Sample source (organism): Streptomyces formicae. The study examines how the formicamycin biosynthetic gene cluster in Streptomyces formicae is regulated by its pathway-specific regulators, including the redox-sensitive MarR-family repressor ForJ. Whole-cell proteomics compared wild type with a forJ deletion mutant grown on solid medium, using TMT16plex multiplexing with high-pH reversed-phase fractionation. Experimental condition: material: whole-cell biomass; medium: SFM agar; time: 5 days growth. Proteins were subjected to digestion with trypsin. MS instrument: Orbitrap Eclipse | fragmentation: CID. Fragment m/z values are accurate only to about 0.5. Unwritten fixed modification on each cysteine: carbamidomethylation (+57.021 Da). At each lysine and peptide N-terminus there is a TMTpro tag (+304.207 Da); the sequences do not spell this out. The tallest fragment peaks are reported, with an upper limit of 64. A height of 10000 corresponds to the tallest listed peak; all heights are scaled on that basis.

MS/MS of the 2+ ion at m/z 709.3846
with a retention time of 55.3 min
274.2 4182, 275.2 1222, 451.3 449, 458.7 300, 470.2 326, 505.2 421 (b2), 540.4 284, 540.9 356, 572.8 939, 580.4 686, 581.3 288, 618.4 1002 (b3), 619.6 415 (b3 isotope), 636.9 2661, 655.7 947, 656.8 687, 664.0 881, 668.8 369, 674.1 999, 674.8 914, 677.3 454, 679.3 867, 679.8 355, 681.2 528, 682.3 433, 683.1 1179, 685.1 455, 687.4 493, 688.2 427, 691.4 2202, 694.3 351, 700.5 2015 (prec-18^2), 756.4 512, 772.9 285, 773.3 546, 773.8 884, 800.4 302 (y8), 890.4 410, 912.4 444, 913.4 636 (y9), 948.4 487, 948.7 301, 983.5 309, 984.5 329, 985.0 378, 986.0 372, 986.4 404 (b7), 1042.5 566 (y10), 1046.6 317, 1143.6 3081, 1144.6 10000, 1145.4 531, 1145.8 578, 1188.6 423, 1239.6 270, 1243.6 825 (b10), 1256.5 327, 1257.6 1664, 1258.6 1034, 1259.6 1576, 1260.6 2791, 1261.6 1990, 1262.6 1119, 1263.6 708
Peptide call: AELDVPGEAGR (prob. 90%)
Modifications: only the fixed ones
Calculated monoisotopic mass: 1416.7533 Da
Precursor mass error: +0.9 ppm
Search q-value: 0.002
Taxon: Streptomyces formicae
Residues the ladder does not order: D4-G7, E8-G10